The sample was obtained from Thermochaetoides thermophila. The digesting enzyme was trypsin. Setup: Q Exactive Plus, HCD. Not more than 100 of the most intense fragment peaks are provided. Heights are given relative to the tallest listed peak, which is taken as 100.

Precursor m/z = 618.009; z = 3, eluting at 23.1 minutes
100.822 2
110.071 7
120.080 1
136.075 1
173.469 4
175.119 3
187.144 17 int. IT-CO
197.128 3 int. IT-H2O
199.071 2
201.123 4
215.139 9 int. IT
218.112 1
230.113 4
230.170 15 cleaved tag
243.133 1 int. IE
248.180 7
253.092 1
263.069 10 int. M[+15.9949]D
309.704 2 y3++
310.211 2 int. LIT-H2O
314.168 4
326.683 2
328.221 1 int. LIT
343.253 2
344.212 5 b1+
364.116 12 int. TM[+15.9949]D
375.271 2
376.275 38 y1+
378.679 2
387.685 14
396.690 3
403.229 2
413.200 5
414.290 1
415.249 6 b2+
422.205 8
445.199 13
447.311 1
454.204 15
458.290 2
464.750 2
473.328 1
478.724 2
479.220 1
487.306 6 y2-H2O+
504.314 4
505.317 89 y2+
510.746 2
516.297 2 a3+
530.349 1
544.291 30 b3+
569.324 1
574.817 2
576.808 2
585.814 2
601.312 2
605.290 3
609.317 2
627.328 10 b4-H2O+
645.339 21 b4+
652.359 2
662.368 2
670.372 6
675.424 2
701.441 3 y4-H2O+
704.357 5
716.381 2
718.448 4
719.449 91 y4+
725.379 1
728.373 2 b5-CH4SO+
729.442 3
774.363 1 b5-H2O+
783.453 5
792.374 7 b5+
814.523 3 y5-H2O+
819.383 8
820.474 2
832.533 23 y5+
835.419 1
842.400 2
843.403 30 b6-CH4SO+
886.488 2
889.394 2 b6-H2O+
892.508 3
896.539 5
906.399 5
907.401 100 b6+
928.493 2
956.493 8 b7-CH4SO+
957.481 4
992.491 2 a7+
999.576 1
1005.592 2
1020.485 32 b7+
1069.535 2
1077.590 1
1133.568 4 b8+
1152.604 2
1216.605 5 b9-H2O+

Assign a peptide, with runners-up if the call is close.
[+229.1629]-NAETM[+15.9949]DLITIEK[+229.1629] (confident, 99%)

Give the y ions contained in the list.
y1, y2, y3, y4 and y5.

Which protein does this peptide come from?
dihydrolipoyllysine-residue succinyltransferase (CTHT_0048180, G0SAX9, Chaetomium thermophilum), residues 303 to 314.

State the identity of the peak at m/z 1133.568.
m/z 1133.568 is assigned as b8+, that is, the first 8 residues (NAETMDLI), charge 1+.